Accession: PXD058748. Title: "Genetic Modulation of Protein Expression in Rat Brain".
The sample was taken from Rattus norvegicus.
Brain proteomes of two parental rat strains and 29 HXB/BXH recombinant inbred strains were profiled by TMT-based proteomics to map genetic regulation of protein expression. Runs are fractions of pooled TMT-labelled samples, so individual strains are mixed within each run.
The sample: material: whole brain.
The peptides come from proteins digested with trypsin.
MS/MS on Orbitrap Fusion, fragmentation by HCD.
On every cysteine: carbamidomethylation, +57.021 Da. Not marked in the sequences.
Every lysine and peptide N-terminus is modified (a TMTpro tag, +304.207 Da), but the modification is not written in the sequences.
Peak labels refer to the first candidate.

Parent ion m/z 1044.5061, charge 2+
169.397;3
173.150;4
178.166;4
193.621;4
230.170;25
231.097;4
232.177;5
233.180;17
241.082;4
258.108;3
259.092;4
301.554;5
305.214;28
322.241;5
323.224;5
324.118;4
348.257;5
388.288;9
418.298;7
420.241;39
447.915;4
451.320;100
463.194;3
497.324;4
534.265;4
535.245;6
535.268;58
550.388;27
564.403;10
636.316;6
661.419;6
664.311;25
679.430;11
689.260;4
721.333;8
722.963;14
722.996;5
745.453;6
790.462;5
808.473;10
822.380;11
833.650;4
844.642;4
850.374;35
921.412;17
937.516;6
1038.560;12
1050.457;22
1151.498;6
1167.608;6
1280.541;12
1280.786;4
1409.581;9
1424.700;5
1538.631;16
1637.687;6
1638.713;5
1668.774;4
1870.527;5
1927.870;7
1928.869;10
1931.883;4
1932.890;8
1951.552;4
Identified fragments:
y1: 451.320
y2: 550.388
y3: 679.430
y4: 808.473
y5: 937.516
y6: 1038.560
y7: 1167.608
y10: 1424.700
y12: 1668.774
b1: 420.241
b2: 535.268
b3: 664.311
b4: 721.333
b5: 850.374
b6: 921.412
b7: 1050.457
b8: 1151.498
b9: 1280.541
b10: 1409.581
b11: 1538.631
b12: 1637.687
y3-H2O: 661.419
y4-H2O: 790.462
a3: 636.316
a5: 822.380
int(ET): 231.097
int(EE-H2O): 241.082
int(GEA): 258.108
int(EE): 259.092
cleaved tag: 305.214
Candidate: DDEGEAETEEEVK - 99%
Mods: only the fixed ones
Calculated mass: 2087.0039 Da
Backbone bonds with an ion: 12 of 12
Precursor neutral mass: 2086.998 Da